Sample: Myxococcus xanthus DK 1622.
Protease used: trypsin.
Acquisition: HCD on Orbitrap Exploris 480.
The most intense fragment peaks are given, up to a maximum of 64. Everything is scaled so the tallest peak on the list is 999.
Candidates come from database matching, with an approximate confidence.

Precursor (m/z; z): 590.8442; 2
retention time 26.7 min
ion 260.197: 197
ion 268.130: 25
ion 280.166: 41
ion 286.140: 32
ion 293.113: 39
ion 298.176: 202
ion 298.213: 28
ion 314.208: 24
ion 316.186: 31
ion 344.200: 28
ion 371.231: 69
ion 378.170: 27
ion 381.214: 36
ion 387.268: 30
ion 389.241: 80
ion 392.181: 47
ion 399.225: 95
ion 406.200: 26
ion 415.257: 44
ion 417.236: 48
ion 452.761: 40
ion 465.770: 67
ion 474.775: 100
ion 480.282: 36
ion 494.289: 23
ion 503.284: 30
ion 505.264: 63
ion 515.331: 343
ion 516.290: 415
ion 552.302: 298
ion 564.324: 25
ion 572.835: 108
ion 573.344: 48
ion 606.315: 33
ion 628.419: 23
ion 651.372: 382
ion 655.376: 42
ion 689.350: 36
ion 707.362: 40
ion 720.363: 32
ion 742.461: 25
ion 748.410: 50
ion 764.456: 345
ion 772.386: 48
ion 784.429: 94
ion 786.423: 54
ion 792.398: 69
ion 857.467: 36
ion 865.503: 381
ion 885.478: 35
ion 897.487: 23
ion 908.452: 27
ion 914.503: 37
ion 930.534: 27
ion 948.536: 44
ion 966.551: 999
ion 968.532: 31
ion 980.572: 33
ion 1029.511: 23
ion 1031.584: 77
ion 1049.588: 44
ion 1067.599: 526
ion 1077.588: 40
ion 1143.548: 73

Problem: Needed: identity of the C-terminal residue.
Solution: Lysine [K].

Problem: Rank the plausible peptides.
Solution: ITTTLVYELK 0.99

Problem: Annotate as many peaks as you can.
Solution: y2 = 260.197; int YE = 293.113; b3-H2O = 298.176; int TLV = 314.208; b3 = 316.186; y3-H2O = 371.231; y3 = 389.241; int VYE = 392.181; b4-H2O = 399.225; int YEL = 406.200; int TTLV = 415.257; b4 = 417.236; y8-H2O(2+) = 474.775; int LVYE = 505.264; y4 = 552.302; y5 = 651.372; y6 = 764.456; y7 = 865.503; y8-H2O = 948.536; y8 = 966.551; y9-H2O = 1049.588; y9 = 1067.599
Probable co-eluting peptide: KLLDQGMAGDNIGALVR [z=3] - y5 = 515.331; y6 = 628.419; b6 = 655.376; y7 = 742.461; b7 = 786.423; y9 = 914.503; b10 = 1029.511; b11 = 1143.548